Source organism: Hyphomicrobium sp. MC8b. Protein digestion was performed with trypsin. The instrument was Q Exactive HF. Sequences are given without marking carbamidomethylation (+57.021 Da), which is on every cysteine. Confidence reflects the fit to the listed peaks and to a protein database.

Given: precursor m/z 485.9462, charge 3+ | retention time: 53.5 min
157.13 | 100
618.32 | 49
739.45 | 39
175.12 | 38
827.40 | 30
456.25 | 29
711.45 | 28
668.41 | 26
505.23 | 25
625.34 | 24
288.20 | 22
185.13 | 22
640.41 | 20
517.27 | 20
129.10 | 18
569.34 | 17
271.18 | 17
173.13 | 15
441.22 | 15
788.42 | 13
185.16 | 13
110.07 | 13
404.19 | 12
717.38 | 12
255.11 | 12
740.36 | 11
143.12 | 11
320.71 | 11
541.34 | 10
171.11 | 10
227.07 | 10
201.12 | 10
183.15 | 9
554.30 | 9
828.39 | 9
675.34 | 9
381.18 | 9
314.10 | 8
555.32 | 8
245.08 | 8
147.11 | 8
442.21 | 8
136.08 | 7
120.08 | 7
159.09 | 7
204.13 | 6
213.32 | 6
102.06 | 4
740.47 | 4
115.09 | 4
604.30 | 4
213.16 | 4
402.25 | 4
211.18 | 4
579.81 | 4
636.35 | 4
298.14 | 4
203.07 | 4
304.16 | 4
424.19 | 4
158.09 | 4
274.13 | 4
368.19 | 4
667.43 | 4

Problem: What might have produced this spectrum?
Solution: ALDRLVAVTNERV
How sure: 99%

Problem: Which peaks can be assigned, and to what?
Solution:
m/z 157.13: a2
m/z 618.32: y5
m/z 739.45: b7
m/z 456.25: b4
m/z 711.45: a7
m/z 668.41: b6
m/z 185.13: b2
m/z 640.41: a6
m/z 517.27: y4
m/z 569.34: b5
m/z 788.42: y7
m/z 717.38: y6
m/z 541.34: a5
m/z 102.06: imm. E
m/z 636.35: y11(2+)